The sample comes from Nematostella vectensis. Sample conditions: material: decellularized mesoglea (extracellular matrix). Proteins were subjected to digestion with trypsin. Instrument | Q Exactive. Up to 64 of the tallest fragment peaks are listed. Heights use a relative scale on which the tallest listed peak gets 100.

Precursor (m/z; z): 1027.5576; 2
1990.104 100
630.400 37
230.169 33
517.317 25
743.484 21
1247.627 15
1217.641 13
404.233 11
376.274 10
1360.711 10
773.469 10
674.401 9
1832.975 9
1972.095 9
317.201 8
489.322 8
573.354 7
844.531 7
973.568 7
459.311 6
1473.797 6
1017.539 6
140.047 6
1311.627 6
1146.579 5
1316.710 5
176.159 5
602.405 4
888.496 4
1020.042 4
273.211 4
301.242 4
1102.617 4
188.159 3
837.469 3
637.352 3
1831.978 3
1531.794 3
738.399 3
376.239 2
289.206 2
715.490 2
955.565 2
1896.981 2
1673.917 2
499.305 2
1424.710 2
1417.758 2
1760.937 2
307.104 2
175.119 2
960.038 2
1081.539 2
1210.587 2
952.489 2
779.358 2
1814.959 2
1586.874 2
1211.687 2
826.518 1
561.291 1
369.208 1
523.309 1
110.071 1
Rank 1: [TMT6plex]-SSLLITEEDVTNM[Oxidation]K[TMT6plex]
Assignment confidence: 99%
Chemical formula: C82[13C]8H154N18[15N]2O31S | Precursor error: -0.6 ppm | Intensity explained: 66% | Organism: Nematostella vectensis | Stretches of unproven order: none
Assigned peaks: y1 376.274 | y2 523.309 | y3 637.352 | y4 738.399 | y5 837.469 | y6 952.489 | y7 1081.539 | y8 1210.587 | y9 1311.627 | y10 1424.710 | b1 317.201 | b2 404.233 | b3 517.317 | b4 630.400 | b5 743.484 | b6 844.531 | b7 973.568 | b8 1102.617 | b9 1217.641 | b10 1316.710 | b11 1417.758 | b12 1531.794 | y2-CH4SO 459.311 | y3-CH4SO 573.354 | y4-CH4SO 674.401 | y5-CH4SO 773.469 | y6-CH4SO 888.496 | y7-CH4SO 1017.539 | y8-CH4SO 1146.579 | y9-CH4SO 1247.627 | y10-CH4SO 1360.711 | y11-CH4SO 1473.797 | y12-CH4SO 1586.874 | y13-CH4SO 1673.917 | b3-H2O 499.305 | b6-H2O 826.518 | b7-H2O 955.565 | a1 289.206 | a2 376.239 | a3 489.322 | a4 602.405 | a5 715.490 | tag ion 230.169